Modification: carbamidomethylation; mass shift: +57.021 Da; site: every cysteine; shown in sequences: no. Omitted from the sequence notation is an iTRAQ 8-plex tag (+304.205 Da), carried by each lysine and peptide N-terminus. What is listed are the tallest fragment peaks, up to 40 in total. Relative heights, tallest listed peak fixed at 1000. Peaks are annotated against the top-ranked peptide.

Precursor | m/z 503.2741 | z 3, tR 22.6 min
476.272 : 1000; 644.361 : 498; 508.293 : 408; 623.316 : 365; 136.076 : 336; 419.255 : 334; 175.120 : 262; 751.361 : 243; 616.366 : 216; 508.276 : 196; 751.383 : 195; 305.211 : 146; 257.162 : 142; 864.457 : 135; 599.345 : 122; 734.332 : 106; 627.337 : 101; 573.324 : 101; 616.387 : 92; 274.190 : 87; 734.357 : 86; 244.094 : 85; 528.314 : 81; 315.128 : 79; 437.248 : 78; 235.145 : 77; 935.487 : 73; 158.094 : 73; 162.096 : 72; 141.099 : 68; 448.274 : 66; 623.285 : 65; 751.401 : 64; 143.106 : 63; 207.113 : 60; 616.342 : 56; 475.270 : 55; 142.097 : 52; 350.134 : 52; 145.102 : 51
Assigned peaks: 175.12 y1; 274.19 y2; 437.25 y3; 508.29 y4; 623.32 y5; 751.38 y6; 864.46 y7; 935.49 y8; 419.26 b1; 476.27 b2; 573.32 b3; 644.36 b4; 158.09 y1-NH3; 257.16 y2-NH3; 734.36 y6-NH3; 627.34 b4-NH3; 448.27 a2; 244.09 int QD; 315.13 int QDA; 350.13 int DAY; 136.08 imm(Y); 305.21 cleaved tag
Potential peptides:
#1 NGPALQDAYVR (99%)
Mods: only the fixed ones | Calculated monoisotopic mass: 1506.8097 Da | Error: -6.1 ppm | Cleavages seen: 10 of 10 | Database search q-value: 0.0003 | Measured neutral mass: 1506.800 Da | Residues the ladder does not order: none

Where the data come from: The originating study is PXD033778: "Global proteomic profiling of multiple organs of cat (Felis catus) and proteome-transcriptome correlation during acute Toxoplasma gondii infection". Sample: Felis catus. Conditions of this sample: time: 7 days post-infection. The digesting enzyme was trypsin. The instrument used was TripleTOF 5600.